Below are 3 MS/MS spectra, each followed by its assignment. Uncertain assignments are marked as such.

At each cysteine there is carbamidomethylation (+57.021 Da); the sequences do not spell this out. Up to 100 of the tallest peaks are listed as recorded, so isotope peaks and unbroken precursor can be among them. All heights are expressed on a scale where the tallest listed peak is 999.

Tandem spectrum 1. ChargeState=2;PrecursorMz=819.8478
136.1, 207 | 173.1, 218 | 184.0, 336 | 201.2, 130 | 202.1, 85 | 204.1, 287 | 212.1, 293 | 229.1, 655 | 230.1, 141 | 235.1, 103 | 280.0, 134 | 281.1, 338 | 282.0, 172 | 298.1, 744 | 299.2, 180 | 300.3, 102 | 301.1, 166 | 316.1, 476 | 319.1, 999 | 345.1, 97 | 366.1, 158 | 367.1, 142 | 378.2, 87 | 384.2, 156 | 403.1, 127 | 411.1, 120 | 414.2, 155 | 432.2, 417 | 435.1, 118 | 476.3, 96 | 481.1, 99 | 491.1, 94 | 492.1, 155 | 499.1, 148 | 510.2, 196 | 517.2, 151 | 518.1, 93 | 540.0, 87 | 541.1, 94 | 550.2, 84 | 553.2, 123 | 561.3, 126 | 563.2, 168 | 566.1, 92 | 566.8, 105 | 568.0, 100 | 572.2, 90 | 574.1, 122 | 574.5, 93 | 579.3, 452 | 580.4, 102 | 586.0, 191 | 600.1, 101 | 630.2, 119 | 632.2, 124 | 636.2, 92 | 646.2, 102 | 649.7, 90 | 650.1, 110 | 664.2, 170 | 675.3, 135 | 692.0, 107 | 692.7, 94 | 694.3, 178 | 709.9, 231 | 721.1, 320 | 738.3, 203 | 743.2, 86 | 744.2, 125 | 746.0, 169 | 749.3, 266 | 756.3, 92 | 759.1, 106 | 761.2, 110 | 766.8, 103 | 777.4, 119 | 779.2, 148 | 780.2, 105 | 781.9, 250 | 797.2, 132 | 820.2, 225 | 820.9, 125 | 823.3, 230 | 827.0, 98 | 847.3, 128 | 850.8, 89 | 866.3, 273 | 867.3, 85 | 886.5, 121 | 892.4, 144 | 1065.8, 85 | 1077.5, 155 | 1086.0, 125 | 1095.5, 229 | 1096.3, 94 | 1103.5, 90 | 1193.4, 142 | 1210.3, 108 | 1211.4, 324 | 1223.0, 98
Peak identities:
* 204.1 = y2 +GK
* 319.1 = y3 +N[+0.9840]
* 432.2 = y4 +I
* 579.3 = y5 +F
* 694.3 = y6 +D
* 866.3 = y8 +GD
* 1095.5 = y11 +GGD
* 229.1 = b2 +NN
* 316.1 = b3 +S
* 301.1 = y3-H2O
* 561.3 = y5-H2O
* 1077.5 = y11-H2O
* 1193.4 = y12-NH3
* 212.1 = b2-NH3
* 298.1 = b3-H2O
* 411.1 = b4-H2O
* 756.3 = b8-NH3
* 201.2 = a2
* 580.4 = y5 iso1
* 867.3 = y8 iso1
* 1096.3 = y11 iso1
Best candidate: NNSIDGGDGDDFIN[+0.9840]GK
Certainty: 0.99
Explained intensity: 36%
From protein: Periplasmic protein TonB links inner and outer membranes-like (Tery_2593, Q111N4)
Organism: Trichodesmium erythraeum
Order not fixed by the main ion series: I4-D5, G6-D8, G9-D10, G15-K16

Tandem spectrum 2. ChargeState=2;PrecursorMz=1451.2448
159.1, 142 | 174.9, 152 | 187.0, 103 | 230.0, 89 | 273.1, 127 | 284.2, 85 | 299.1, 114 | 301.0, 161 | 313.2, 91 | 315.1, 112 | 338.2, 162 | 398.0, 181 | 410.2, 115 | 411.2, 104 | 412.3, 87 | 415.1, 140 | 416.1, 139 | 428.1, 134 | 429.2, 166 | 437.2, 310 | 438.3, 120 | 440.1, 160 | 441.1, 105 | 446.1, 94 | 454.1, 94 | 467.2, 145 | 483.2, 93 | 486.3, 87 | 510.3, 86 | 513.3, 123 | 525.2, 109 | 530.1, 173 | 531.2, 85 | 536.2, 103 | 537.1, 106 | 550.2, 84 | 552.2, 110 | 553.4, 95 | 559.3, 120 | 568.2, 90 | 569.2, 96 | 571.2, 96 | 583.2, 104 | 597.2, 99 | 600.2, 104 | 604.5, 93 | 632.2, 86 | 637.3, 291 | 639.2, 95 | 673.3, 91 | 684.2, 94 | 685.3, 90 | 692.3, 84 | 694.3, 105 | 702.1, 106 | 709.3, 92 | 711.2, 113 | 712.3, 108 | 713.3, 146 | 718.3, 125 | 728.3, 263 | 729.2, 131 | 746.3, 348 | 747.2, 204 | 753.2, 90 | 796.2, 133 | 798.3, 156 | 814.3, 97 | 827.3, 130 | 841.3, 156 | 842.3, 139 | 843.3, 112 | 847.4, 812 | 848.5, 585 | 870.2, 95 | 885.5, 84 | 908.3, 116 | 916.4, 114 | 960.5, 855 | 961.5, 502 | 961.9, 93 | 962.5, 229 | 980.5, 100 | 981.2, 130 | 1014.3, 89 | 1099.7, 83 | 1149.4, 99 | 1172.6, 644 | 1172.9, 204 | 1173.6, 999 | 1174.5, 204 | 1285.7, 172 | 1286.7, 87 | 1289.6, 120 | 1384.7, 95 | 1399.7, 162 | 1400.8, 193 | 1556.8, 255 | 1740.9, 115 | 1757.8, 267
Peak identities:
* 174.9 = y1 +R
* 338.2 = y2 +Y
* 437.2 = y3 +V
* 536.2 = y4 +V
* 637.3 = y5 +T
* 847.4 = y7 +PI
* 960.5 = y8 +L
* 1172.6 = y10 +PD
* 1285.7 = y11 +L
* 1399.7 = y12 +N
* 301.0 = b2 +NW
* 415.1 = b3 +N
* 530.1 = b4 +D
* 746.3 = b6 +SE
* 398.0 = b3-NH3
* 600.2 = b5-NH3
* 841.3 = b7-H2O
* 1014.3 = b9-NH3
* 273.1 = a2
* 718.3 = a6
* 159.1 = W immonium
* 438.3 = y3 iso1
* 747.2 = b6 iso1
* 961.5 = y8 iso1
* 1286.7 = y11 iso1
Best candidate: NWNDSEIATINSGVNLPDLPITVVYR via the M+1 peak
Certainty: 0.65
Lower-ranked matches: NWNDSEIATINSGVN[+0.9840]LPDLPITVVYR, 0.30
From protein: Phosphate-binding protein (Tery_3534, Q10YQ2)
Organism: Trichodesmium erythraeum

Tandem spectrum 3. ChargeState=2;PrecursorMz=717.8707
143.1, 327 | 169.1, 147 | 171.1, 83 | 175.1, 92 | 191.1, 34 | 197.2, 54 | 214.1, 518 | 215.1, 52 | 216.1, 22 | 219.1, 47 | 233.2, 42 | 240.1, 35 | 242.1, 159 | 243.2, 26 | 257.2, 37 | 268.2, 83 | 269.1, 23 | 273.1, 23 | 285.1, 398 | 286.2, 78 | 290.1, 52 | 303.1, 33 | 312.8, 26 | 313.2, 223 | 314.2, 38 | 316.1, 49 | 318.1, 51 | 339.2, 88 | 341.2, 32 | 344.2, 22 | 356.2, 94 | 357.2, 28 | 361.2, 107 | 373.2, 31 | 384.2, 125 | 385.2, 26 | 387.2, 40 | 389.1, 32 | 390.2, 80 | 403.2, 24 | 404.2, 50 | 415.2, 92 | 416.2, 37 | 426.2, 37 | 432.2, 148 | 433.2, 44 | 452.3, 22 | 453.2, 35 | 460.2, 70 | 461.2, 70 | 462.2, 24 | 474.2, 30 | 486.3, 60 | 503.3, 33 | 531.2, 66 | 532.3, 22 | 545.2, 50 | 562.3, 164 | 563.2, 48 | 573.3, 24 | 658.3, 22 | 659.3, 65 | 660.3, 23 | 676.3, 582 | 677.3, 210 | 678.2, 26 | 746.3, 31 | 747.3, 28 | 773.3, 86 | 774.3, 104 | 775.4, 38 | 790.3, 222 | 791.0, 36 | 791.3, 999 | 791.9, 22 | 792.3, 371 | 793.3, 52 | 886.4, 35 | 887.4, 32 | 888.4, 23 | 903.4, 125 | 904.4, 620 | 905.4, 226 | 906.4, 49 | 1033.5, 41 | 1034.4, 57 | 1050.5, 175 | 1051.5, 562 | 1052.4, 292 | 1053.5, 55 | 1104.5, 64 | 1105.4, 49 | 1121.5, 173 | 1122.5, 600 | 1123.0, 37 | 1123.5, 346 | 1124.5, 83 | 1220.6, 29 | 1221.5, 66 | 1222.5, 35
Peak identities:
* 175.1 = y1 +R
* 303.1 = y2 +Q
* 390.2 = y3 +S
* 461.2 = y4 +A
* 562.3 = y5 +T
* 676.3 = y6 +N
* 791.3 = y7 +N[+0.9840]
* 904.4 = y8 +I
* 1051.5 = y9 +F
* 1122.5 = y10 +A
* 1221.5 = y11 +V
* 143.1 = b2 +AA
* 214.1 = b3 +A
* 313.2 = b4 +V
* 384.2 = b5 +A
* 531.2 = b6 +F
* 373.2 = y3-NH3
* 545.2 = y5-NH3
* 658.3 = y6-H2O
* 659.3 = y6-NH3
* 773.3 = y7-H2O
* 774.3 = y7-NH3
* 886.4 = y8-H2O
* 1033.5 = y9-H2O
* 1034.4 = y9-NH3
* 356.2 = a5
* 503.3 = a6
* 285.1 = y2-H2O or a4
* 385.2 = b5 iso1
* 462.2 = y4 iso1
* 532.3 = b6 iso1
* 563.2 = y5 iso1
* 660.3 = y6-NH3 iso1
* 677.3 = y6 iso1
* 775.4 = y7-NH3 iso1
* 905.4 = y8 iso1
* 1052.4 = y9 iso1
* 1222.5 = y11 iso1
Best candidate: AAAVAFIN[+0.9840]NTASQR
Certainty: 0.55
Lower-ranked matches: AAAVAFINN[+0.9840]TASQR, 0.40

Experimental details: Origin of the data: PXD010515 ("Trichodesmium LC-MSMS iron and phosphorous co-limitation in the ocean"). The sample originates from Trichodesmium erythraeum IMS101. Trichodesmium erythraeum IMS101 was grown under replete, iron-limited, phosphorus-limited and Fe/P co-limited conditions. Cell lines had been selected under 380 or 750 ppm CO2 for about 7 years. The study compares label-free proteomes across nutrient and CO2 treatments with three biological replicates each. Conditions of this sample: strain: IMS101. Proteolysis: trypsin. Acquisition instrument: Orbitrap Fusion. The fragment scans are low resolution (about ±0.5 m/z).